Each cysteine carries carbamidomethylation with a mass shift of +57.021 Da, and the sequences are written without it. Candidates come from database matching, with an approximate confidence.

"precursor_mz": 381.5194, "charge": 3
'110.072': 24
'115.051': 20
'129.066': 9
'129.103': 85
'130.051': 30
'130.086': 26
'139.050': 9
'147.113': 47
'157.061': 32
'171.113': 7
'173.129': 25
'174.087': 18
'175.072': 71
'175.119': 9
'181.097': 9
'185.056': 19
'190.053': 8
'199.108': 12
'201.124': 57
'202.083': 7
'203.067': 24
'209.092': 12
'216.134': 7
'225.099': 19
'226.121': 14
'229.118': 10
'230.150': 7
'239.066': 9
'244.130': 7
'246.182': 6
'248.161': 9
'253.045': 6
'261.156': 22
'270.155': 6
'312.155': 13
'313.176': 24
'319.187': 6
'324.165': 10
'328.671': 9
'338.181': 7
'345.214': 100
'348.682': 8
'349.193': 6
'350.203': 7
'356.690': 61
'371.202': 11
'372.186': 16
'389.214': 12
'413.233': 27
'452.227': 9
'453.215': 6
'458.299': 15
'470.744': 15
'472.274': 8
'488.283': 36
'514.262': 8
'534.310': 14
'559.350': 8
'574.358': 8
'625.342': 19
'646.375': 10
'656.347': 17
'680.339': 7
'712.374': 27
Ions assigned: 147.113 is y1 +K, 261.156 is y2 +N, 389.214 is y3 +Q, 488.283 is y4 +V, 625.342 is y5 +H, 313.176 is y5^2+, 712.374 is y6 +S, 356.690 is y6^2+, 413.233 is y7^2+ +L, 470.744 is y8^2+ +D, 514.262 is y9^2+ +S, 203.067 is b2 +DS, 129.103 is y1-H2O, 130.086 is y1-NH3, 244.130 is y2-NH3, 371.202 is y3-H2O, 372.186 is y3-NH3, 185.056 is b2-H2O, 175.072 is a2, 173.129 is int. LS-CO, 201.124 is int. LS, 225.099 is int. SH, 229.118 is int. DL, 324.165 is int. SHV, 338.181 is int. LSH, 452.227 is int. SHVQ, 110.072 is imm. H
Best match: DSDLSHVQNK
Match probability: 0.99
Other possibilities: none
Mass error: +0.0 ppm
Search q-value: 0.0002
Protein match: Heterogeneous nuclear ribonucleoprotein Q (SYNCRIP, O60506)

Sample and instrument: The analysed material came from Homo sapiens. The digest was prepared with trypsin. Acquired on LTQ Orbitrap with HCD.